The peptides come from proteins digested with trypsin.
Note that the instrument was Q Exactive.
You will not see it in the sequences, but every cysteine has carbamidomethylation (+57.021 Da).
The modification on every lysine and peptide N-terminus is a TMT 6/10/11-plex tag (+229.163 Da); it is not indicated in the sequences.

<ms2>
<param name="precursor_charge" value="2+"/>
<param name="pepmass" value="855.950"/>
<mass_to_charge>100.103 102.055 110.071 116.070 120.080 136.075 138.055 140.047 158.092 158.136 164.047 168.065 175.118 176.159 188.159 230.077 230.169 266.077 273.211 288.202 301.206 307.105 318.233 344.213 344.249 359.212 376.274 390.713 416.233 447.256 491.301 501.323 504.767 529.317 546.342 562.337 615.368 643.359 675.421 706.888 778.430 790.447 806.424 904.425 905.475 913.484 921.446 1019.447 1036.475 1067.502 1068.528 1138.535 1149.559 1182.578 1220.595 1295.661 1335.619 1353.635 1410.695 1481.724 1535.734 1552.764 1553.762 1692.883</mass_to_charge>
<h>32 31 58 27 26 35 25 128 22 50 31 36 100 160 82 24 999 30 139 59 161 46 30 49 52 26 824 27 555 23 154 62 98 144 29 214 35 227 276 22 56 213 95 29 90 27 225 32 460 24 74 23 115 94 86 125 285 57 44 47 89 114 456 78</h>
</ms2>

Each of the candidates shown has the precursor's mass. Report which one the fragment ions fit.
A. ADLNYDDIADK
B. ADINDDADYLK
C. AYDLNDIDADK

Answer: A, ADLNYDDIADK. Compare the matched b and y ions: 20 for A, 10 for B and 12 for C.

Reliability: 99%
Fragment annotation: 376.274 -> y1 | 491.301 -> y2 | 562.337 -> y3 | 675.421 -> y4 | 790.447 -> y5 | 905.475 -> y6 | 1068.528 -> y7 | 1182.578 -> y8 | 1295.661 -> y9 | 1410.695 -> y10 | 301.206 -> b1 | 416.233 -> b2 | 529.317 -> b3 | 643.359 -> b4 | 806.424 -> b5 | 921.446 -> b6 | 1036.475 -> b7 | 1149.559 -> b8 | 1220.595 -> b9 | 1335.619 -> b10 | 904.425 -> b6-NH3 | 1019.447 -> b7-NH3 | 273.211 -> a1 | 501.323 -> a3 | 615.368 -> a4 | 778.430 -> a5 | 136.075 -> immonium Y | 230.169 -> whole tag